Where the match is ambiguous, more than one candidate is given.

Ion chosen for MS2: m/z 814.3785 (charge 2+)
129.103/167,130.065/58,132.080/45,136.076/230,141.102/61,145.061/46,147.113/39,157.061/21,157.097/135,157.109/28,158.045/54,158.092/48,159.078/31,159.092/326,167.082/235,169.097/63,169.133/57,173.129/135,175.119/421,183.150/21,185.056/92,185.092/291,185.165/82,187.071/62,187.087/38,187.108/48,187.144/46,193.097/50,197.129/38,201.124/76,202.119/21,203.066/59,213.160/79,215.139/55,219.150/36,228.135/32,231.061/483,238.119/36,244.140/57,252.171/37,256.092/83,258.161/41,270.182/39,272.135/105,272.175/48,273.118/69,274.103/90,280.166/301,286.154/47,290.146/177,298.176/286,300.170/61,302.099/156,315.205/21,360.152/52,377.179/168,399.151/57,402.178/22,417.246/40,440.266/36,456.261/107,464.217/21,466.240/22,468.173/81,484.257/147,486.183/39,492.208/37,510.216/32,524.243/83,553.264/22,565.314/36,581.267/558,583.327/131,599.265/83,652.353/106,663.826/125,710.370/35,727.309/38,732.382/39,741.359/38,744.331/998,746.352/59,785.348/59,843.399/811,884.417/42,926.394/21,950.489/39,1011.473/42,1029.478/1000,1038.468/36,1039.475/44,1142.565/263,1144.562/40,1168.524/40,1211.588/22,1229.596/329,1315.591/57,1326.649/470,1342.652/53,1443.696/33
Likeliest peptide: DDAPSLWVYGFSDR
Confidence: confident
Modified residues: none
Formula: C74H102N18O24
Precursor error: +6.8 ppm
Bonds covered: 12 of 13
Precursor neutral mass: 1626.742 Da
Termini: one end was not made by the enzyme
Order taken from the database: none
Peak assignments: 136.076 = imm(Y) | 141.102 = internal AP-CO | 157.097 = internal PS-CO | 157.109 = y1-H2O | 158.092 = y1-NH3 | 159.078 = internal DA-CO | 159.092 = imm(W) | 167.082 = internal PS-H2O | 169.097 = internal AP | 173.129 = internal SL-CO | 175.119 = y1 | 185.092 = internal PS | 187.071 = internal DA | 201.124 = internal SL | 203.066 = a2 | 231.061 = b2 | 258.161 = internal WV-CO | 272.135 = y2-H2O | 272.175 = internal LW-CO | 273.118 = y2-NH3 | 274.103 = a3 | 280.166 = internal PSL-H2O | 286.154 = internal WV | 290.146 = y2 | 298.176 = internal PSL | 300.170 = internal LW | 302.099 = b3 | 360.152 = y3-NH3 | 377.179 = y3 | 399.151 = b4 | 468.173 = b5-H2O | 484.257 = internal PSLW | 486.183 = b5 | 524.243 = y4 | 581.267 = y5 | 583.327 = internal PSLWV | 599.265 = b6 | 663.826 = y11++ | 727.309 = y6-NH3 | 744.331 = y6 | 785.348 = b7 | 843.399 = y7 | 884.417 = b8 | 1011.473 = y8-H2O | 1029.478 = y8 | 1142.565 = y9 | 1211.588 = y10-H2O | 1229.596 = y10 | 1326.649 = y11

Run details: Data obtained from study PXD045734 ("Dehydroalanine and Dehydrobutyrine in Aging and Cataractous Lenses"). Source species: Homo sapiens. Lens regions homogenized and split into water-soluble, urea-soluble and urea-insoluble fractions; reduced, alkylated, trypsin-digested, STAGE-tip cleaned; nanoLC C18 90-min gradient, Q Exactive Plus, data-dependent HCD MS/MS. Conditions of this sample: material: lens fiber cells; extract: urea-soluble fraction; lens region: inner nucleus. Digestion of the proteins employed trypsin. Fragmentation was done with HCD.